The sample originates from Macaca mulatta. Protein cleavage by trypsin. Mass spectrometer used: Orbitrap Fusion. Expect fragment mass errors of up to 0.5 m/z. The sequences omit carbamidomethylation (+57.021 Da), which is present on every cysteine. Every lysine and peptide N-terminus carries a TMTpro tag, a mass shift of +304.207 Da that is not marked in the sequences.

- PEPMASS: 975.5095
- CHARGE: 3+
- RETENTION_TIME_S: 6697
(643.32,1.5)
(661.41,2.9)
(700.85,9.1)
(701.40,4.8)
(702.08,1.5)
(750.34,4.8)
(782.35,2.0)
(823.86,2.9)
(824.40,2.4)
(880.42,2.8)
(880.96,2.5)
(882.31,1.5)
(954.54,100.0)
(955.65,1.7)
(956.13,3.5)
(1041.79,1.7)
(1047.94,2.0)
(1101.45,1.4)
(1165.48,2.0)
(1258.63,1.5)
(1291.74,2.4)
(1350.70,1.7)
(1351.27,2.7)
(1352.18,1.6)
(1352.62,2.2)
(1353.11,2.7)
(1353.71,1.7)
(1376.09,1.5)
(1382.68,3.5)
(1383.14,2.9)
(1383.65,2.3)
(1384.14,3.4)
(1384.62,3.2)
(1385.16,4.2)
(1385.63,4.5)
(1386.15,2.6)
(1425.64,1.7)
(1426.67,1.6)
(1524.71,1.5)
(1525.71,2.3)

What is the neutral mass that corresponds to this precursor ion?
The value is 2923.507 Da, the product of (m/z − 1.00728) and 3.

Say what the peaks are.
700.85 -> b7++; 701.40 -> y5+; 750.34 -> b8++; 1382.68 -> b7-H2O+; 823.86 -> b9++; 880.42 -> b10++; 1165.48 -> y9+; 1425.64 -> y11+; 1426.67 -> y11+ isotope; 1524.71 -> y12+

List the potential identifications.
1) NYAEAKDVFLGM[+15.9949]FLYEYAR, confident, 99%

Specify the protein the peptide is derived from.
Albumin (ALB, Q28522), residues 334 to 352; number of other genes with the same peptide: 2.

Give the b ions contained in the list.
b7, b8, b9 and b10.

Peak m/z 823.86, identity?
For m/z 823.86, the assignment is b9++: the first 9 residues (NYAEAKDVF), charge 2+.

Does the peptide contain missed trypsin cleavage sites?
The peptide has 1, after K6.